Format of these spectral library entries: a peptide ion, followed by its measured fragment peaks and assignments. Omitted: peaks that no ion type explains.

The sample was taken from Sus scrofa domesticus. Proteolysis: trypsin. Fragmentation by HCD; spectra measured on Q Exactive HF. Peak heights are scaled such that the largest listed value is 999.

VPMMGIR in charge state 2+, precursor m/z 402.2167
104.053 50 Imm-M
158.092 143 y1-NH3
169.133 46 a2
175.119 999 y1
197.127 44 b2
201.105 203 PM-CO internal
229.100 109 PM internal
271.176 119 y2-NH3
288.202 39 y2
345.224 109 y3
352.681 178 y6 2+
417.165 33 PMMG internal
459.238 47 y4-NH3
476.265 477 y4
590.276 35 y5-NH3
607.305 579 y5
704.359 257 y6
How sure: 0.99

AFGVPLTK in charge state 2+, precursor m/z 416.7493
120.081 999 Imm-F
129.102 124 y1-H2O
183.148 84 PL-CO internal
191.118 624 a2
211.143 140 PL internal
215.140 56 LT internal
219.113 157 b2
248.159 256 y2
254.149 99 GVP internal
276.133 63 b3
312.191 137 PLT internal
361.246 71 y3
458.296 759 y4
614.381 320 y6
How sure: 0.99